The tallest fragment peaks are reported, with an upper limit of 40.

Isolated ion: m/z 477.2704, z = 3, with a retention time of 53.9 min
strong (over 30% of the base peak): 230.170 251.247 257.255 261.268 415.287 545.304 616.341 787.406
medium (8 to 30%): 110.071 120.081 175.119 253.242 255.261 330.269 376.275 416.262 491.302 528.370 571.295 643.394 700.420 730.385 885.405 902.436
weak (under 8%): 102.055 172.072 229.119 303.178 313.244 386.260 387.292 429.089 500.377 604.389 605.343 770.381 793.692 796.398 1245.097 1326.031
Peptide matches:
#1 GK[TMT6plex]LDGNAELQR (0.99)
Theoretical neutral mass: 1428.7888 Da; Precursor error: +0.4 ppm; Backbone bonds with an ion: 9 of 10; Protein: Isocitrate dehydrogenase [NADP] (MGAL_10B004483, I1VYX3); Location: 381-391
Assigned peaks:
102.055	imm(E)
172.072	int(GN)
175.119	y1
229.119	int(LD)
230.170	whole tag
303.178	y2
387.292	a2
415.287	b2
416.262	y3
500.377	a3
528.370	b3
545.304	y4
616.341	y5
643.394	b4
700.420	b5
730.385	y6
770.381	y7-NH3
787.406	y7
885.405	y8-NH3
902.436	y8

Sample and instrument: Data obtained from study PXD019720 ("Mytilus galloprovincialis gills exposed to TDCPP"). The sample material stems from Mytilus galloprovincialis. Peptides were produced with trypsin as the protease. Instrument: LTQ Orbitrap Elite.